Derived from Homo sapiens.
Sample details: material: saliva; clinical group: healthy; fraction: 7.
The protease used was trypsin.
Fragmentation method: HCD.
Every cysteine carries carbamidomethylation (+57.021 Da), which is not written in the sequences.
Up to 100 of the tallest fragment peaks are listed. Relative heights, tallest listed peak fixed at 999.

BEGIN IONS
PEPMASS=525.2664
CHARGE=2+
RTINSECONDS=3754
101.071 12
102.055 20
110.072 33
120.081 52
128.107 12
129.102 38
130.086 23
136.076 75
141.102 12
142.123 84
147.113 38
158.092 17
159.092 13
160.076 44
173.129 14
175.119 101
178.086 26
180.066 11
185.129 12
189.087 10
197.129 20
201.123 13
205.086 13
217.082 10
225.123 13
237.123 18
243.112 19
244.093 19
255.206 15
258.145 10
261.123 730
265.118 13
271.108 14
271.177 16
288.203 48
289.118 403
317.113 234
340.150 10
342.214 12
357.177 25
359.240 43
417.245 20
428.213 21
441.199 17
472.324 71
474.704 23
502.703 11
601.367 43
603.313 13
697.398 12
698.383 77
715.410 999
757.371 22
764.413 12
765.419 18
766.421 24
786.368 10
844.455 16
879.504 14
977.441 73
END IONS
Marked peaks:
102.055  imm E
136.076  imm Y
158.092  y1-NH3
175.119  y1
178.086  a1
185.129  internal-LA
244.093  internal-EN
271.177  y2-NH3
288.203  y2
317.113  b2-H2O
342.214  y3-NH3
357.177  internal-NEL
359.240  y3
428.213  internal-NELA
472.324  y4
601.367  y5
697.398  y6-H2O
698.383  y6-NH3
715.410  y6
844.455  y7
Leading candidate: [+42.0106]-YENELALR
Match probability: 0.99
Mods: acetylation on the N-terminus | Measured neutral mass: 1048.518 Da